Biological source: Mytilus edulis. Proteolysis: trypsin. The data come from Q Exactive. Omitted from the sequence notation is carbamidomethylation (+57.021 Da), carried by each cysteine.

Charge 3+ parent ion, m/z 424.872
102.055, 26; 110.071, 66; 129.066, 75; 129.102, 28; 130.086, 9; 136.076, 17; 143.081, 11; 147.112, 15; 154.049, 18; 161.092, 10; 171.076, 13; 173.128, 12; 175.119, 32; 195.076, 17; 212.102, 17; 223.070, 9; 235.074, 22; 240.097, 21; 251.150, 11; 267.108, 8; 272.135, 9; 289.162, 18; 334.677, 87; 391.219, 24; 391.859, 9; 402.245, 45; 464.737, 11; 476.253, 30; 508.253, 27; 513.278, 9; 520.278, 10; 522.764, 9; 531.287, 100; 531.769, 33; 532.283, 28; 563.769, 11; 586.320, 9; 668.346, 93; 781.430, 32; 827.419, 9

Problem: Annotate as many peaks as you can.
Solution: a1 = 102.055 | H immonium = 110.071 | y1 = 175.119 | int. SM[Oxidation] = 235.074 | b2-18 = 240.097 | int. IH = 251.150 | int. HE = 267.108 | y2-17 = 272.135 | y2 = 289.162 | y5(2+) = 334.677 | y6(2+) = 391.219 | y3 = 402.245 | y7(2+) = 464.737 | y8-64(2+) = 476.253 | y8(2+) = 508.253 | y4-18 = 513.278 | y4 = 531.287 | y9-17(2+) = 563.769 | y5 = 668.346 | y6 = 781.430

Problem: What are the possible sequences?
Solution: {"EQSM[Oxidation]IHELNR": 0.99}

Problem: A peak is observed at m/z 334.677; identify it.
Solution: m/z 334.677 is identified as y5(2+), representing the last 5 residues (HELNR), charge 2+.

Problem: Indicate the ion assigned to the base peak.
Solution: Ion: y4. m/z: 531.287. Corresponds to the last 4 residues (ELNR), charge 1+.